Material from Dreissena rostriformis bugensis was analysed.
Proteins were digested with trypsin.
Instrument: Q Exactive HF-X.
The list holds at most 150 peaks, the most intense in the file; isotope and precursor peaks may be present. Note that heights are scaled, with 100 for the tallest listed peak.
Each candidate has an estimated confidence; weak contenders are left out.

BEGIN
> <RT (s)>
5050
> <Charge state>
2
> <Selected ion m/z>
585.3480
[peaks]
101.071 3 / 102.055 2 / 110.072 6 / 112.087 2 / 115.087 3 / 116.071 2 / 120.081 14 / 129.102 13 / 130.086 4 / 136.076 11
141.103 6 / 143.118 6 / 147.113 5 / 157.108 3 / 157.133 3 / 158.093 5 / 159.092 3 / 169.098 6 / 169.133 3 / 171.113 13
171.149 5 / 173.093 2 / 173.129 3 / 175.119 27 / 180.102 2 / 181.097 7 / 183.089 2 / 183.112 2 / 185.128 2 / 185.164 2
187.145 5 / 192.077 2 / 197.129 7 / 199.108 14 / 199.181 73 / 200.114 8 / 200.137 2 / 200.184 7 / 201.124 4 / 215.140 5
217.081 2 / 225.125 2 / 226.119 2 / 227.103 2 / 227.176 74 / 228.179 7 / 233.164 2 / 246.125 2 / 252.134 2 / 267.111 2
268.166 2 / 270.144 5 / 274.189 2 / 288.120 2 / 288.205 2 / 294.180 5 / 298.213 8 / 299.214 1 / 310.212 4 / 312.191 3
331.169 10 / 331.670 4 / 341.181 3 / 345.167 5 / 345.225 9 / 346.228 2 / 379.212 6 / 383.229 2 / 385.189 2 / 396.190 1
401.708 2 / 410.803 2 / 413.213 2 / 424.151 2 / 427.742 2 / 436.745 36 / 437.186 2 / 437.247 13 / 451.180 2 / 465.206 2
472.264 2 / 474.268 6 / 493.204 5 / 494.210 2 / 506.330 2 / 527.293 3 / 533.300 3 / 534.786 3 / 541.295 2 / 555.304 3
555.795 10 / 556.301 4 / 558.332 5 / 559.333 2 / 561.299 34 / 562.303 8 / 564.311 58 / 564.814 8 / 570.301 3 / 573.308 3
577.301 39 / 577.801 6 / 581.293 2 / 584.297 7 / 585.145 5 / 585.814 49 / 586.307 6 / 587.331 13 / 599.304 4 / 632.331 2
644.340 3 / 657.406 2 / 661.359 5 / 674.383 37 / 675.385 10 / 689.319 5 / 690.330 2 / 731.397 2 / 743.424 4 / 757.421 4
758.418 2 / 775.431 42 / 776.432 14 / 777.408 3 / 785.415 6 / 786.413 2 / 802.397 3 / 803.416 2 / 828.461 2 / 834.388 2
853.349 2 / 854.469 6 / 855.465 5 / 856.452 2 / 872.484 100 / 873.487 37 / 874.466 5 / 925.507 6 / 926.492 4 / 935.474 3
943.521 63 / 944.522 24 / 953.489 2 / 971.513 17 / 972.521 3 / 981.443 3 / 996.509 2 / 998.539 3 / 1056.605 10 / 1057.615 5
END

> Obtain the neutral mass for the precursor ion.
1168.681 Da [(m/z − 1.00728) × 2].

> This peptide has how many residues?
A total of 11 residues.

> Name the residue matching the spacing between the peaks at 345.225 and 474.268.
Gap of 129.043 observed, consistent with residue mass 129.043 for glutamate (E).

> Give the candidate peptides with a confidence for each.
ILAPTLSEAVR
Posterior probability: 0.99

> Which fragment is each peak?
y1 175.119 | y2 274.189 | y3 345.225 | y4 474.268 | y5 561.299 | y6 674.383 | y7 775.431 | y8 872.484 | y8 2+ 436.745 | y9 943.521 | y9 2+ 472.264 | y10 1056.605 | b2 227.176 | b3 298.213 | y1-H2O 157.108 | y1-NH3 158.093 | y7-H2O 757.421 | y7-H2O 2+ 379.212 | y8-H2O 854.469 | y8-H2O 2+ 427.742 | y9-H2O 925.507 | y9-NH3 926.492 | a2 199.181 | int AP-CO 141.103 | int AV-CO 143.118 | int LA-CO 157.133 | int AP 169.098 | int AV 171.113 | int LS-CO 173.129 | int PT-H2O 181.097 | int LS-H2O 183.112 | int LA 185.128 | int TL-CO 187.145 | int TL-H2O 197.129 | int PT 199.108 | int LS 201.124 | int TL 215.140 | int SE 217.081 | int APT-H2O 252.134 | int APT 270.144 | int SEA 288.120 | int PTL-H2O 294.180 | int PTL 312.191 | int LAPT 383.229 | int PTLSEA 599.304 | immonium E 102.055 | immonium R-NH3 112.087 | a2 isotope 200.184 | b2 isotope 228.179 | b3 isotope 299.214 | y3 isotope 346.228 | y8 2+ isotope 437.247 | y5 isotope 562.303 | y6 isotope 675.385 | y7-H2O isotope 758.418 | y7 isotope 776.432 | y8-H2O isotope 855.465 | y8 isotope 873.487 | y9 isotope 944.522 | y10 isotope 1057.615

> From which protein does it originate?
Trifunctional enzyme subunit alpha, mitochondrial (DPMN_081024, A0A9D3Y5B5, Dreissena polymorpha), residues 554 to 564 (other genes whose proteins hold it: 2).

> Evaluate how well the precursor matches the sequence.
From the calculated m/z, 585.3481, an error of -0.1 ppm follows.

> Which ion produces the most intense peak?
The peak at m/z 872.484 comes from y8, that is, the last 8 residues (PTLSEAVR), charge 1+.

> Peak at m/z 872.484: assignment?
The peak at m/z 872.484 belongs to y8, i.e. the last 8 residues (PTLSEAVR), charge 1+.